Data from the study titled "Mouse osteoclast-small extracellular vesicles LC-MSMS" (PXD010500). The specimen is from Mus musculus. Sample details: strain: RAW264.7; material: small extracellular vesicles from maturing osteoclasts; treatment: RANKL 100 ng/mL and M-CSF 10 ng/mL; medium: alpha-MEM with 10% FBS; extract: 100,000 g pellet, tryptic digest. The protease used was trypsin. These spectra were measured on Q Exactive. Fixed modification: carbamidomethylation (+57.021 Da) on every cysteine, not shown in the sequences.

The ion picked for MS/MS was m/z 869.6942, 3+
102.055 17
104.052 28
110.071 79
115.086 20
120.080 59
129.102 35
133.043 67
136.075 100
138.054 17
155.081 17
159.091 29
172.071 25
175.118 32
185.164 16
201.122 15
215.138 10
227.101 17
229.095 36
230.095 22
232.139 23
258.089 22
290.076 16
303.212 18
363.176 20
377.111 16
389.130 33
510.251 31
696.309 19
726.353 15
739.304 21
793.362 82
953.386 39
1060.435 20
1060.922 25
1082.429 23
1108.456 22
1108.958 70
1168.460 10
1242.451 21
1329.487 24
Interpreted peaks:
175.118	y1
232.139	y2
363.176	y3
510.251	y4
696.309	y6
793.362	y7
953.386	y8
1082.429	y9
1242.451	y10
1329.487	y11
172.071	b2
229.095	b3
155.081	internal PG
230.095	internal CP-28
258.089	internal CP
290.076	internal CE
377.111	internal CTD
102.055	imm(E)
104.052	imm(M)
120.080	imm(F)
133.043	imm(C(cam))
136.075	imm(Y)
Best hit: NGGICTDLVANYSCECPGEFMGR
Estimated confidence: 0.99
Other contenders: none found
Modified residues: only the fixed ones
Chemical formula: C106H163N31O38S4
Intensity explained: 61%
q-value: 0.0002
Protein: EGF-like repeat and discoidin I-like domain-containing protein 3 (Edil3, O35474)